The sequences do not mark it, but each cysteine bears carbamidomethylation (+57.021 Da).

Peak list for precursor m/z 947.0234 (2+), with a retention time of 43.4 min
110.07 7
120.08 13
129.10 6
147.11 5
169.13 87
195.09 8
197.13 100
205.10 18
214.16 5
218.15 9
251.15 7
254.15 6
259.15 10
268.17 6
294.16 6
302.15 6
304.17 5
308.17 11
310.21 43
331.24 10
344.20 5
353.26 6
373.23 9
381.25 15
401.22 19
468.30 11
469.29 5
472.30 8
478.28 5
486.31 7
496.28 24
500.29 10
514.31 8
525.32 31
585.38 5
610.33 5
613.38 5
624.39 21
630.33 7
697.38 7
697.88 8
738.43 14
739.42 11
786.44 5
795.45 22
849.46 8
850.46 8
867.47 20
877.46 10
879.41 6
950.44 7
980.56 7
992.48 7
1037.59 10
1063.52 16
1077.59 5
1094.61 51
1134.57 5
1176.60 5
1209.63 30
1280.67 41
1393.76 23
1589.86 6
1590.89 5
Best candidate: FGVPVIADGGIQN(+0.98)VGHIAK (low) or FGVPVIADGGIQ(+0.98)NVGHIAK (low)
Localization is not certain.
Species: Homo sapiens
Assignments (top candidate):
110.07 7 imm(H)
120.08 13 imm(F)
129.10 6 y1-H2O
147.11 5 y1
169.13 87 int(VP-CO)
195.09 8 int(GH)
197.13 100 int(VP)
205.10 18 b2
214.16 5 unassigned
218.15 9 y2
251.15 7 int(HI)
254.15 6 int(GVP)
259.15 10 unassigned
268.17 6 unassigned
294.16 6 int(VGH)
302.15 6 unassigned
304.17 5 b3
308.17 11 int(GHI)
310.21 43 int(PVI)
331.24 10 y3
344.20 5 unassigned
353.26 6 unassigned
373.23 9 a4
381.25 15 int(PVIA)
401.22 19 b4
468.30 11 y4
469.29 5 unassigned
472.30 8 a5
478.28 5 unassigned
486.31 7 unassigned
496.28 24 int(PVIAD)
500.29 10 b5
514.31 8 unassigned
525.32 31 y5
585.38 5 unassigned
610.33 5 unassigned
613.38 5 b6
624.39 21 y6
630.33 7 unassigned
697.38 7 y14++
697.88 8 y14++ isotope
738.43 14 unassigned
739.42 11 y7
786.44 5 y16-H2O++
795.45 22 y16++
849.46 8 unassigned
850.46 8 y8-NH3
867.47 20 y8
877.46 10 unassigned
879.41 6 unassigned
950.44 7 unassigned
980.56 7 y9
992.48 7 unassigned
1037.59 10 y10
1063.52 16 unassigned
1077.59 5 unassigned
1094.61 51 y11
1134.57 5 unassigned
1176.60 5 unassigned
1209.63 30 y12
1280.67 41 y13
1393.76 23 y14
1589.86 6 y16
1590.89 5 unassigned

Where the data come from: The sample analysed here came from Homo sapiens. The proteins underwent trypsin digestion. The peptide ions were fragmented by HCD.